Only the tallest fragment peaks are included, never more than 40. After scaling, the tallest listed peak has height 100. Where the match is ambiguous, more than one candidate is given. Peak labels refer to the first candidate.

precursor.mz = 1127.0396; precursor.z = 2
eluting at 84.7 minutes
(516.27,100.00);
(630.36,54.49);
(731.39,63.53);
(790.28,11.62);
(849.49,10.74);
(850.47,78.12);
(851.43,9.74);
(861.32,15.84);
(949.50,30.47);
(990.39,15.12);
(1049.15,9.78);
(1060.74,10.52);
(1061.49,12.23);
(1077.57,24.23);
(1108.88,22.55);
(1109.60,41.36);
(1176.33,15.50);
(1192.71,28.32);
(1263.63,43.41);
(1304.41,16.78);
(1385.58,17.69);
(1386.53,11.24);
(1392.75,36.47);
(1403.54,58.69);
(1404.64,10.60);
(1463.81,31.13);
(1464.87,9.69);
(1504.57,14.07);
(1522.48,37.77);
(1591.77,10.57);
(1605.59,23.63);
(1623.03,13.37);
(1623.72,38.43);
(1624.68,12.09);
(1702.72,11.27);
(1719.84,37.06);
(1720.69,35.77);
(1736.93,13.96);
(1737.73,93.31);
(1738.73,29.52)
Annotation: [(850.47, "y8"), (949.50, "y9"), (1077.57, "y10"), (1192.71, "y11"), (1263.63, "y12"), (1392.75, "y13"), (1463.81, "y14"), (1591.77, "y15"), (1049.15, "y19++"), (790.28, "b7"), (861.32, "b8"), (990.39, "b9"), (1061.49, "b10"), (1176.33, "b11"), (1304.41, "b12"), (1403.54, "b13"), (1385.58, "b13-H2O"), (851.43, "y8 isotope"), (1404.64, "b13 isotope"), (1464.87, "y14 isotope")]
Peptide candidates:
- GVQDDFQAEADQVLTNPNTGK[Label:13C(6)]	firm, 99%
Precursor error: -0.3 ppm
Bonds covered: 9 of 20
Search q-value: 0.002
Protein: Low-affinity glucose transporter HXT3 (HXT3, P32466)
Taxon: Saccharomyces cerevisiae

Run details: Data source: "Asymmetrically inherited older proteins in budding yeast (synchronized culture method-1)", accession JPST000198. The sample was taken from Saccharomyces cerevisiae. Conditions of this sample: material: daughter cells; treatment: alpha-factor synchronization; time: one cell cycle after G1 release; fraction: fraction 1. Proteolysis was carried out with trypsin. Source instrument: LTQ Orbitrap. Fragment masses are of low resolution, good to about 0.5 m/z.